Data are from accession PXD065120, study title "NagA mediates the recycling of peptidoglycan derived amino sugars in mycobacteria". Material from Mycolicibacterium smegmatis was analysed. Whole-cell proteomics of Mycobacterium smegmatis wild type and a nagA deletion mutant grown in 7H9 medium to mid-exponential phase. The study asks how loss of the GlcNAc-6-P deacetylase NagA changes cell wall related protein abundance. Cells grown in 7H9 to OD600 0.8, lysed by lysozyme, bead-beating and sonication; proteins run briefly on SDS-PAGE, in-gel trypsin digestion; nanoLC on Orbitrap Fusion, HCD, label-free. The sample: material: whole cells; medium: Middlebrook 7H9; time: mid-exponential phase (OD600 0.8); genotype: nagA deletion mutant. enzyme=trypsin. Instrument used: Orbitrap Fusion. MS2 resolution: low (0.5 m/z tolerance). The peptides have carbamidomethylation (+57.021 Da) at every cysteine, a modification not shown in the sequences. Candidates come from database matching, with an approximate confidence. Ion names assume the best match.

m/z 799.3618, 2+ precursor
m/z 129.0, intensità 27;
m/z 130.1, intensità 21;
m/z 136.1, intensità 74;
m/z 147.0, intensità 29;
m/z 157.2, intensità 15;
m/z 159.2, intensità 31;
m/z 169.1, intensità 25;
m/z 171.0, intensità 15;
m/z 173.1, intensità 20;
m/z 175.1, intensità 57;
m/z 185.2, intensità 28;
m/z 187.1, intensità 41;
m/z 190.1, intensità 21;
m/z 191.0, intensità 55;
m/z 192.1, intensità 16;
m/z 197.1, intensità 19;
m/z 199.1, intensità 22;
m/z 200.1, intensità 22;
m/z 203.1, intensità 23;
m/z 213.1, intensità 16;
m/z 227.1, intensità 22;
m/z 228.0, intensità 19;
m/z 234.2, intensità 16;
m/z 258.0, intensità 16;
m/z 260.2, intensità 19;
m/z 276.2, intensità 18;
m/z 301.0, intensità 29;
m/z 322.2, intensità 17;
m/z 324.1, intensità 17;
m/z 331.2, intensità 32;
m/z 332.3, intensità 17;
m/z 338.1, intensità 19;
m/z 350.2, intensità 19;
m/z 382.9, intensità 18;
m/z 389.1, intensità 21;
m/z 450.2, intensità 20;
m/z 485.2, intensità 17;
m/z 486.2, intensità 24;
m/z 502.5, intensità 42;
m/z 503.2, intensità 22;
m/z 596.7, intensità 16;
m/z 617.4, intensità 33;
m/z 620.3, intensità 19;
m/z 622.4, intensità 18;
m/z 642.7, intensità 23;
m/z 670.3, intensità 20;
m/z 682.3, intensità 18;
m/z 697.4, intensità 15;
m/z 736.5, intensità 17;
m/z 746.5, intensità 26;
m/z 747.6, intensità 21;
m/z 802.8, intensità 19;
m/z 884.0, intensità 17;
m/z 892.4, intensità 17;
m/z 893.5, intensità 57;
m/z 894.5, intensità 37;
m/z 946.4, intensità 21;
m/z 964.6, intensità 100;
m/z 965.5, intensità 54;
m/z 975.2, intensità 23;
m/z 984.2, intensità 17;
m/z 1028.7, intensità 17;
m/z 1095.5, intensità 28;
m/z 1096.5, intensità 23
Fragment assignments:
157.2  y(1)-18
175.1  y(1) or a(2)
185.2  b(2)-18
203.1  b(2)
260.2  b(3)
276.2  y(2)
389.1  b(4)
485.2  b(5)-18
486.2  b(5)-17
502.5  y(4)
503.2  b(5)
617.4  y(5)
746.5  y(6)
893.5  y(7)
894.5  y(7) M+1
964.6  y(8)
965.5  y(8) M+1
1095.5  y(9)
Sequence: SDGENMAFEDLLTR
Estimated confidence: confident
Modifications: none; Monoisotopic mass: 1596.7090 Da; Precursor mass error: +0.0 ppm; Matched intensity: 37%; From protein: Transferase (MSMEG_0422, A0QPJ7); Location: 62-75; Protein's organism: Mycolicibacterium smegmatis